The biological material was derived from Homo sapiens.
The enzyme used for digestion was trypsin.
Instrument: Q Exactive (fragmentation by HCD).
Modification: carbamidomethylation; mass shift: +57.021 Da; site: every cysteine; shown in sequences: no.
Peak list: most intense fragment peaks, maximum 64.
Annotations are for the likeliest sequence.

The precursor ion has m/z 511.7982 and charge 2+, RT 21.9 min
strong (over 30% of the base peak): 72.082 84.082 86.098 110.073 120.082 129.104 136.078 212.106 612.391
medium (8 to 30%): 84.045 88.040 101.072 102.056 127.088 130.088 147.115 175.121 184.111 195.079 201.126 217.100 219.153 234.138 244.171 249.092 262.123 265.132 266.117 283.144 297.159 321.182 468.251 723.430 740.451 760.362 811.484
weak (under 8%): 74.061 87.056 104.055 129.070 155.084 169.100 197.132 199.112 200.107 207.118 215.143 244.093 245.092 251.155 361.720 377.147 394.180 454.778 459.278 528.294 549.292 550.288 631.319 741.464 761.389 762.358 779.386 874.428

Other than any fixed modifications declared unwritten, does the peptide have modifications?
Modifications to report: none.

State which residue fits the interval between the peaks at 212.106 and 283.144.
Measured gap 71.038 versus residue mass 71.037: a match to alanine (A).

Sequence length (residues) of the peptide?
The peptide is 9 residues long.

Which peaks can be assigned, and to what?
175.12 y1, 612.39 y5, 740.45 y6, 811.48 y7, 454.78 y8++, 212.11 b2, 283.14 b3, 723.43 y6-NH3, 195.08 b2-NH3, 265.13 b3-H2O, 266.12 b3-NH3, 394.18 b4-NH3, 87.06 a1, 184.11 a2, 297.16 int PAQ, 84.05 Q-NH3 immonium, 86.10 L/I immonium, 101.07 Q immonium

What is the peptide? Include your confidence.
NPAQPLNIR (firm, 99%)